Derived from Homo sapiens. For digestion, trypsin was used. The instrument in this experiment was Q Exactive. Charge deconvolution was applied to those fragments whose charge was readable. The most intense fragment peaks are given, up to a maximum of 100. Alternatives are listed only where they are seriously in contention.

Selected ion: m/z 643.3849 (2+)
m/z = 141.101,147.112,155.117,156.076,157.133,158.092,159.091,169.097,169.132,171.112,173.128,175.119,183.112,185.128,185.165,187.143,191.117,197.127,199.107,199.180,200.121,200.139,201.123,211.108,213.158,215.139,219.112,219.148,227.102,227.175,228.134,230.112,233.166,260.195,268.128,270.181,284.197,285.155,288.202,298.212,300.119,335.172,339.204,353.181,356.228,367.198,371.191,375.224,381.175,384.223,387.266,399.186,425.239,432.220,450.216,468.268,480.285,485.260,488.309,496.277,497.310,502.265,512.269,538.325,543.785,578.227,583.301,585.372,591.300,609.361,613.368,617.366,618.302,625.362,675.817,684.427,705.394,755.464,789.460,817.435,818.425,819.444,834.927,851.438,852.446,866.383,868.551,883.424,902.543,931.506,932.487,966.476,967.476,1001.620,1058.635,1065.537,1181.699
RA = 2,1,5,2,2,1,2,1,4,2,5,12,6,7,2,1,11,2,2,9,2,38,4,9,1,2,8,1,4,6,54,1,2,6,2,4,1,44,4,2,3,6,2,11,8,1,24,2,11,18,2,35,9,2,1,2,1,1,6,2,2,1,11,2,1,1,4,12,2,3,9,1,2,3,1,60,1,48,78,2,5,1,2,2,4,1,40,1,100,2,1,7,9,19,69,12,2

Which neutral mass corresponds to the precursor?
1284.755 Da, the result of (m/z minus 1.00728) times 2.

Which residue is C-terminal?
Arginine, symbol R.

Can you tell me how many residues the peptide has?
12 residues.

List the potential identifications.
- NLGVIFGPSLIR | 99%

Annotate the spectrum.
- 158.092: y1-NH3
- 171.112: LG internal
- 173.128: SL-CO internal
- 175.119: y1
- 183.112: SL-H2O internal
- 185.165: VI-CO internal
- 199.180: LI-CO internal
- 200.139: a2
- 201.123: SL internal
- 211.108: b2-NH3
- 213.158: VI internal
- 227.175: LI internal
- 228.134: b2
- 268.128: b3-NH3
- 270.181: LGV internal
- 285.155: b3
- 288.202: y2
- 356.228: a4
- 367.198: b4-NH3
- 384.223: b4
- 480.285: b5-NH3
- 497.310: b5
- 585.372: y5
- 625.362: y6-NH3
- 789.460: y7
- 902.543: y8
- 1001.620: y9
- 1058.635: y10

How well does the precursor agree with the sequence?
Against the calculated m/z of 643.3850, the error is -0.1 ppm.